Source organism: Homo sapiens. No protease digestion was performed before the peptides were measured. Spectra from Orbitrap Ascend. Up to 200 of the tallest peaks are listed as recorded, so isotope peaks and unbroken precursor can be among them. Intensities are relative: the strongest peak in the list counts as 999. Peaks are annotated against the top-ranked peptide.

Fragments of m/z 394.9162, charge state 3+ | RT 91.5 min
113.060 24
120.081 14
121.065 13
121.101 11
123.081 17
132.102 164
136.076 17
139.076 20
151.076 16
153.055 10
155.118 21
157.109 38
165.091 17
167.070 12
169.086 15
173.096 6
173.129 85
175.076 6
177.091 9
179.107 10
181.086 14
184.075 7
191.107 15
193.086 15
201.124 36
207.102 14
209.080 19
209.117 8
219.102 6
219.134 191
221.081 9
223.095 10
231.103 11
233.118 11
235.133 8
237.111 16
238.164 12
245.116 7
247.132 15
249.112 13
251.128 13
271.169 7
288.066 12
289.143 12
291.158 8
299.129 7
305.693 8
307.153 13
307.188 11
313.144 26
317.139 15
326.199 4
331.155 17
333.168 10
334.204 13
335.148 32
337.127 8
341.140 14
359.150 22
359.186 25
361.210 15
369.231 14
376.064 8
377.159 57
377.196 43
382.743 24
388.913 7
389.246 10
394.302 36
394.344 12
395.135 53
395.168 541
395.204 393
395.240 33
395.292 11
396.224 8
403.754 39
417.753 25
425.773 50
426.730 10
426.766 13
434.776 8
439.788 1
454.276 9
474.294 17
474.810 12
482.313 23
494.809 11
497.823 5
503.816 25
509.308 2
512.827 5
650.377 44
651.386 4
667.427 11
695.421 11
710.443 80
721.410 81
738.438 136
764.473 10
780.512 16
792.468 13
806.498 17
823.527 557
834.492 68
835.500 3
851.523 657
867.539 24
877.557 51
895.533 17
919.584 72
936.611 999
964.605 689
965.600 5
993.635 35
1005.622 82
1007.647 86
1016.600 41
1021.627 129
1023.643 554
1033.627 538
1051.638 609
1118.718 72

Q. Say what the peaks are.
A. y(1) at 132.102, y(2) at 219.134, b(4) at 454.276, b(5)^2 at 305.693, b(6)^2 at 334.204, b(7) at 738.438, b(8) at 851.523, b(9) at 964.605, b(10) at 1051.638, y(2)-18 at 201.124, b(6)-17 at 650.377, b(7)-17 at 721.410, b(7)-17^2 at 361.210, b(8)-17 at 834.492, b(8)-17^2 at 417.753, b(9)-17^2 at 474.294, b(10)-18 at 1033.627, a(7) at 710.443, a(8) at 823.527, a(9) at 936.611, a(10) at 1023.643, p-18^3 at 388.913, p-18^3 M+1 at 389.246, b(6)-17 M+1 at 651.386, b(8)-17 M+1 at 835.500, b(9) M+1 at 965.600

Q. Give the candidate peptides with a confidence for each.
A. RPSLRGALLSL [0.98]

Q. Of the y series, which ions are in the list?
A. y1 and y2.

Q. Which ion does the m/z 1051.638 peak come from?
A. What appears at m/z 1051.638 is b(10), namely the first 10 residues (RPSLRGALLS), charge 1+.

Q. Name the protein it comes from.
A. Glutamate receptor 4 (GRIA4, P48058), residues 135 to 145.